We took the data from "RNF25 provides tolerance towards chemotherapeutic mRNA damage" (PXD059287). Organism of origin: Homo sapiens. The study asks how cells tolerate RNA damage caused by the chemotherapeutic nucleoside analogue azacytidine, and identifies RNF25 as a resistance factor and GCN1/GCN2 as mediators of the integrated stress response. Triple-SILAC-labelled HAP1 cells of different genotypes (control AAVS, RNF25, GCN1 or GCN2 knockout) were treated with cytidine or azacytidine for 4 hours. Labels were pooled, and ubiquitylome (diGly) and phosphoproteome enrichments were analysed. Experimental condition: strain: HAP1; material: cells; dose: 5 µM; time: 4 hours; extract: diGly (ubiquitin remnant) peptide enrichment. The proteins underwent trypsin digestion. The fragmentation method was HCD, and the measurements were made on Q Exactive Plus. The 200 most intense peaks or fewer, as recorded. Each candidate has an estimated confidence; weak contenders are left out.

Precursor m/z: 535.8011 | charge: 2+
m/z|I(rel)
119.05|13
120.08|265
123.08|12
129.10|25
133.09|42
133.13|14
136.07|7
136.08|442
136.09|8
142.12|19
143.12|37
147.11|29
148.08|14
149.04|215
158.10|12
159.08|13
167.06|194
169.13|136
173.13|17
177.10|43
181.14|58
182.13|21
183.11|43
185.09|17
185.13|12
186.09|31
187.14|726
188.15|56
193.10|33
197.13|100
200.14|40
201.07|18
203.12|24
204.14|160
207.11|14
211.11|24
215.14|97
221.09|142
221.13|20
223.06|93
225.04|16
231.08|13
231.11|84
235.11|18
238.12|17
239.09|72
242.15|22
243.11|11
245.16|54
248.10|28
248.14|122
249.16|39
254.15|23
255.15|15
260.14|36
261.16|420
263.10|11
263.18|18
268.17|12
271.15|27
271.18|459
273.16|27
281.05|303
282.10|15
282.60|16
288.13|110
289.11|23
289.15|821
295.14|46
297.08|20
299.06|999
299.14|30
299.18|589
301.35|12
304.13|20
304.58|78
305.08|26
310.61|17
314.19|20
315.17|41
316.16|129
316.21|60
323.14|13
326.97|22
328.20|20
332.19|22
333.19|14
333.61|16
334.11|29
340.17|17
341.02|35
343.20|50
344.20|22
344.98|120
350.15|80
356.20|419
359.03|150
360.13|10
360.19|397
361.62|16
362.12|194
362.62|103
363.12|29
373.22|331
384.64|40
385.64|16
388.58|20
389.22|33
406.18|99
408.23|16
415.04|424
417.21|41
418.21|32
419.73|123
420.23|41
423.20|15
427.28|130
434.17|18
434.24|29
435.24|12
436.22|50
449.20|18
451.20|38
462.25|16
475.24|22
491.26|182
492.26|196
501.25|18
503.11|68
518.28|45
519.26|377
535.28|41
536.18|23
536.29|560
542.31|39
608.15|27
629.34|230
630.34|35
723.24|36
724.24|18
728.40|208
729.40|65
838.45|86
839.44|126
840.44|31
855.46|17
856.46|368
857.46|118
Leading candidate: TIQVSDFVR[Label:13C(6)] [0.99]
Formula: C41[13C]6H77N13O15
Calculated mass: 1069.5863 Da
Error: +1.2 ppm
Intensity explained: 21%
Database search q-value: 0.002
Source protein: Peptidyl-prolyl cis-trans isomerase FKBP9 (FKBP9, O95302)
Residues: 162-170
Species: Homo sapiens
Observed mass: 1069.588 Da
Assigned peaks: y1 at 181.14 | y3 at 427.28 | y4 at 542.31 | y5 at 629.34 | y5(2+) at 315.17 | y6 at 728.40 | y7 at 856.46 | b2 at 215.14 | b3 at 343.20 | y2-NH3 at 263.18 | y7-H2O at 838.45 | y7-NH3 at 839.44 | y7-H2O(2+) at 419.73 | b2-H2O at 197.13 | a2 at 187.14 | int. VSDF at 449.20 | immonium F at 120.08 | a2+i at 188.15 | b3+i at 344.20 | y7-H2O(2+)+i at 420.23 | y5+i at 630.34 | y7-NH3+i at 840.44 | y7+i at 857.46